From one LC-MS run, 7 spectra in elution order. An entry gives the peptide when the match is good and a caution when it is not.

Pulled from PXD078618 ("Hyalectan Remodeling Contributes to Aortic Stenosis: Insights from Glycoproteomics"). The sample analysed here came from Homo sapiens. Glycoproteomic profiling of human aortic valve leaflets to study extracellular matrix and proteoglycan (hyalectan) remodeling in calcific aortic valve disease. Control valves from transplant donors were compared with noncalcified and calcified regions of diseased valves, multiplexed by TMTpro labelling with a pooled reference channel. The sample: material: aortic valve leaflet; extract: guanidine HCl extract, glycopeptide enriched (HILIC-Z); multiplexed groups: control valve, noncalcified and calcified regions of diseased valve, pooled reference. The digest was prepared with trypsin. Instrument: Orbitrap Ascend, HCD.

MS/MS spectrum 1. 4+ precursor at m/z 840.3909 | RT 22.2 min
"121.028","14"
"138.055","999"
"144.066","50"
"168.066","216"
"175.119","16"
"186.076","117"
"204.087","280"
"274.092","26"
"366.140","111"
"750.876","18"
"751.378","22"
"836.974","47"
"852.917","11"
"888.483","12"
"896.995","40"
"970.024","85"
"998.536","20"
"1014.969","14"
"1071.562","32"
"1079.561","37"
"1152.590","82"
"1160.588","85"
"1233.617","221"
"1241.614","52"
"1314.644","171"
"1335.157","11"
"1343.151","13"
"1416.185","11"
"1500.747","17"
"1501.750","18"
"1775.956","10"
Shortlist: unassigned

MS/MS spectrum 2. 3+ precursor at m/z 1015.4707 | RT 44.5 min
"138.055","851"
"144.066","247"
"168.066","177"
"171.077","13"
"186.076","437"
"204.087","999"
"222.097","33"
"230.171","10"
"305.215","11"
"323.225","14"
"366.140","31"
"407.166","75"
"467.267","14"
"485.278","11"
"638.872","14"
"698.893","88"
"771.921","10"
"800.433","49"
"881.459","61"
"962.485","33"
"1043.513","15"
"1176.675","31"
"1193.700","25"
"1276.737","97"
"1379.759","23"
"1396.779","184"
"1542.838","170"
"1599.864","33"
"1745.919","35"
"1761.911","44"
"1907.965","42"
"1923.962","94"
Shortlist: unassigned

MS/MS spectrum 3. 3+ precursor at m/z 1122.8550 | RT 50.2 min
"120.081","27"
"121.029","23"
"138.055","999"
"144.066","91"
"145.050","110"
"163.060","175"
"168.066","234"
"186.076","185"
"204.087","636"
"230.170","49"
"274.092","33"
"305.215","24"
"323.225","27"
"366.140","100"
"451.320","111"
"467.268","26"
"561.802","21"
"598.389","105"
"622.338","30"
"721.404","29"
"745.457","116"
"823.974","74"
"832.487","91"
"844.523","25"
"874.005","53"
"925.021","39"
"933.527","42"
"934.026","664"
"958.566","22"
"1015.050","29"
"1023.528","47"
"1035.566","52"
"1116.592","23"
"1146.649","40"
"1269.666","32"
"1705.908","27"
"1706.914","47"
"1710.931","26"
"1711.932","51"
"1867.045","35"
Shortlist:
#1 (tmtpro)-N(HexNAc2Hex8)VSTNVFFK(tmtpro), probability 90%
Protein match: CD109 antigen (CD109, Q6YHK3)
Ion assignments:
imm(F): 120.081
HexNAc fragment: 138.055
HexNAc fragment: 144.066
HexNAc-2H2O: 168.066
HexNAc-H2O: 186.076
HexNAc: 204.087
tag ion: 305.215
HexHexNAc: 366.140
y1: 451.320
y2: 598.389
y3: 745.457
Y0(2+): 832.487
y4: 844.523
Y1(2+): 934.026
y5: 958.566
Y2(2+): 1035.566
Y3(2+): 1116.592
y7: 1146.649
Y1: 1867.045

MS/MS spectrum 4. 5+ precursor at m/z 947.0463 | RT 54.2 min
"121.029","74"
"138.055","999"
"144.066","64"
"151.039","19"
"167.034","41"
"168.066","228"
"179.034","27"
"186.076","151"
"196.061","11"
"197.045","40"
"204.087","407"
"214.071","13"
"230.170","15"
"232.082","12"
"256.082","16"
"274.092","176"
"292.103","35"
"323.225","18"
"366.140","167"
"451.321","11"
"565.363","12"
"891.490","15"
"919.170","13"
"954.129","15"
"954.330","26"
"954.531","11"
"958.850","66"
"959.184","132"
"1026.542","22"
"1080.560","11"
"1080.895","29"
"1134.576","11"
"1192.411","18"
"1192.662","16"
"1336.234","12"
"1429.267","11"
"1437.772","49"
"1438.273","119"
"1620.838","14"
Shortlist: no confident match

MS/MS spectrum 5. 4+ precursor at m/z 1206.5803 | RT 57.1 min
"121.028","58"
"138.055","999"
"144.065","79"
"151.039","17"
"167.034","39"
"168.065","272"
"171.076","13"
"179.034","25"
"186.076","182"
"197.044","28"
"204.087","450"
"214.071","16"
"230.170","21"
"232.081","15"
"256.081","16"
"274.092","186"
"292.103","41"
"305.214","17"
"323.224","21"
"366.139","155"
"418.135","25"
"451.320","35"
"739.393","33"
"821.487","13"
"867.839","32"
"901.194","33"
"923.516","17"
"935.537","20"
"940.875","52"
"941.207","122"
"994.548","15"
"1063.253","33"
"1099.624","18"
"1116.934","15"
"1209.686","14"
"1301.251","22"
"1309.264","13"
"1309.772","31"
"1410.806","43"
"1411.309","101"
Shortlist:
#1 (tmtpro)-TFADLAAHN(HexNAc4Hex5NeuAc2)QTFLK(tmtpro)K(tmtpro) as its M+1 isotope, probability 90%
Protein match: Collagen alpha-6(VI) chain (COL6A6, A6NMZ7)
Ion assignments:
HexNAc fragment: 138.055
HexNAc fragment: 144.065
HexNAc-2H2O: 168.065
HexNAc-H2O: 186.076
HexNAc: 204.087
NeuAc-H2O: 274.092
NeuAc: 292.103
tag ion: 305.214
HexHexNAc: 366.139
y1: 451.320
b4: 739.393
b6: 923.516
Y1(3+): 940.875
Y1(3+) M+1: 941.207
b7: 994.548
Y0(2+): 1309.264
Y0(2+) M+1: 1309.772
Y1(2+): 1410.806
Y1(2+) M+1: 1411.309

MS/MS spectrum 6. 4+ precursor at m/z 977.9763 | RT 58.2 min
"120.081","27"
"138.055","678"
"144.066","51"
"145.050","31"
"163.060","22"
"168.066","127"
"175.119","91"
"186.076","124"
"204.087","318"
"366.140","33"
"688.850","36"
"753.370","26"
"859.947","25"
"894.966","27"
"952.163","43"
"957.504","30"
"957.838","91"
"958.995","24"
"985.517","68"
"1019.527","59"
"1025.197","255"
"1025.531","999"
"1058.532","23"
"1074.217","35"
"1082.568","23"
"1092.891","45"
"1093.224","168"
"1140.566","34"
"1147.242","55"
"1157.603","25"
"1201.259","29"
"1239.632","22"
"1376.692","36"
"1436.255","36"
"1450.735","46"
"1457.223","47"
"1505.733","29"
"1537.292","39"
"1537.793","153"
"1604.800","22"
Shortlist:
#1 (tmtpro)-TN(HexNAc2Hex3Fuc1)STFVQALVEHVK(tmtpro)EEC(cam)DR, probability 90%
Protein match: Prosaposin (PSAP, P07602)
Ion assignments:
imm(F): 120.081
HexNAc fragment: 138.055
HexNAc fragment: 144.066
HexNAc-2H2O: 168.066
y1: 175.119
HexNAc-H2O: 186.076
HexNAc: 204.087
HexHexNAc: 366.140
y8(2+): 688.850
y9(2+): 753.370
y12(2+): 894.966
Y0(3+): 957.504
Y0(3+) M+1: 957.838
y13(2+): 958.995
Y1(3+): 1025.197
Y2(3+): 1092.891
Y2(3+) M+1: 1093.224
y6: 1140.566
y7: 1239.632
y8: 1376.692
y9: 1505.733
Y1(2+): 1537.292
y10: 1604.800

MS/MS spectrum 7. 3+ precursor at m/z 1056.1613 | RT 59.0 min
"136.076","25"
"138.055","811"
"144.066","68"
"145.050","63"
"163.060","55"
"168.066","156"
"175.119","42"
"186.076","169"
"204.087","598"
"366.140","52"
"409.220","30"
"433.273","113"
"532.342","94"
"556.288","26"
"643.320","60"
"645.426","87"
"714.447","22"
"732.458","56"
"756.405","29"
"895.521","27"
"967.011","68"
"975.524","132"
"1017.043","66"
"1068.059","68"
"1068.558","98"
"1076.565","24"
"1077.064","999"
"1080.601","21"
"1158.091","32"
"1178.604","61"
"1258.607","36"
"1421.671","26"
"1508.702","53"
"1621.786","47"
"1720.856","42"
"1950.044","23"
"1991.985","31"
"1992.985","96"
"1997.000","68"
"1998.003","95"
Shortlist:
#1 (tmtpro)-QVLSYGQN(HexNAc2Hex5)LSFSFR, probability 90%
Protein match: Laminin subunit gamma-1 (LAMC1, P11047)
Ion assignments:
imm(Y): 136.076
HexNAc fragment: 138.055
HexNAc fragment: 144.066
HexNAc-2H2O: 168.066
y1: 175.119
HexNAc-H2O: 186.076
HexNAc: 204.087
HexHexNAc: 366.140
y3: 409.220
b1: 433.273
b2: 532.342
y4: 556.288
y5: 643.320
b3: 645.426
b4-H2O: 714.447
b4: 732.458
y6: 756.405
b5: 895.521
Y0(2+): 975.524
Y1(2+): 1077.064
b7: 1080.601
Y2(2+): 1178.604
Y5(2+): 1421.671
Y0: 1950.044